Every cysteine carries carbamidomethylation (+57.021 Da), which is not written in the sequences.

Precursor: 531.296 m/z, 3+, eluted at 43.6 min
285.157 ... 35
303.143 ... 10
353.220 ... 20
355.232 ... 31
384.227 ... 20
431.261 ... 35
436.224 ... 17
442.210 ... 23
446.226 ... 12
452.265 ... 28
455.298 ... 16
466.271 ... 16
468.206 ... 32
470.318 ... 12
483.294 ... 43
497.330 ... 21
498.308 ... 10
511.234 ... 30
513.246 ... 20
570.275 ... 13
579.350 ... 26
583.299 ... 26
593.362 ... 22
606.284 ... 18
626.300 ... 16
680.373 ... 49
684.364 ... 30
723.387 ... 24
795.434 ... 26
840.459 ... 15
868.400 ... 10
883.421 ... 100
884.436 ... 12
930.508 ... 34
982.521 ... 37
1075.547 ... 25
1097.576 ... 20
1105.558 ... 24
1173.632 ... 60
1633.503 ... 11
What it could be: {"LLGNVLVCVLAHHF": 0.80}
Neutral mass: 1590.866 Da
Labelled peaks: 303.143 (y2) | 511.234 (y4) | 723.387 (y6) | 883.421 (y7) | 442.210 (y7++) | 593.362 (b6-NH3)

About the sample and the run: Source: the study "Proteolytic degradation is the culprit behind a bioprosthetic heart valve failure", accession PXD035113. Species: Homo sapiens. Enzymatic digestion was performed using trypsin. The peptides were measured on maXis.